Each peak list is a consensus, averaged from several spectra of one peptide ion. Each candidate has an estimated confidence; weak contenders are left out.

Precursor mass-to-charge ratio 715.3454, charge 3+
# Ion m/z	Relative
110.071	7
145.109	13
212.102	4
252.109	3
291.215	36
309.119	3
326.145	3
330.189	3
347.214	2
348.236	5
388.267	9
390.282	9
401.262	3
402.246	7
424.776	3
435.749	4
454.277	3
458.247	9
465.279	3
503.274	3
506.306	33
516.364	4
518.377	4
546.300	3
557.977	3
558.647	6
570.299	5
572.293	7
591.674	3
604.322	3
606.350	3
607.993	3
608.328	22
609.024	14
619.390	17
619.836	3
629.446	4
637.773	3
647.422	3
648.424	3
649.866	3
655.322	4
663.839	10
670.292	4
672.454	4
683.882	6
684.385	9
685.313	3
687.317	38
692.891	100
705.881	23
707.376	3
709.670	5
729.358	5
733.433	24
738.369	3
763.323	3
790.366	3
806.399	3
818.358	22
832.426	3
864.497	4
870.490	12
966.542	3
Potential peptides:
1. [+144.1021]-GAGQNDMPNNMHNISQK[+144.1021] (0.99)
Modified residues: an iTRAQ 4-plex tag on the N-terminus and an iTRAQ 4-plex tag on K17
Formula: C81[13C]6H142N28[15N]2O29S2
Calculated monoisotopic mass: 2143.0142 Da
Matched intensity: 48%
Bond coverage: 10 of 16
Fragment annotation: immonium H at 110.071, tag ion at 145.109, int. PN at 212.102, int. HN at 252.109, y1 at 291.215, int. PNN at 326.145, b3 at 330.189, y2-H2O at 401.262, y2-NH3 at 402.246, y6²⁺ at 435.749, b4 at 458.247, y3 at 506.306, b5 at 572.293, y4 at 619.390, y10-NH3²⁺ at 655.322, y10²⁺ at 663.839, b6-NH3 at 670.292, b6 at 687.317, p-NH3³⁺ at 709.670, y11²⁺ at 729.358, y5 at 733.433, b13²⁺ at 763.323, a7 at 790.366, b7 at 818.358, y6 at 870.490

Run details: Organism of origin: Plasmodium falciparum. These are HCD spectra.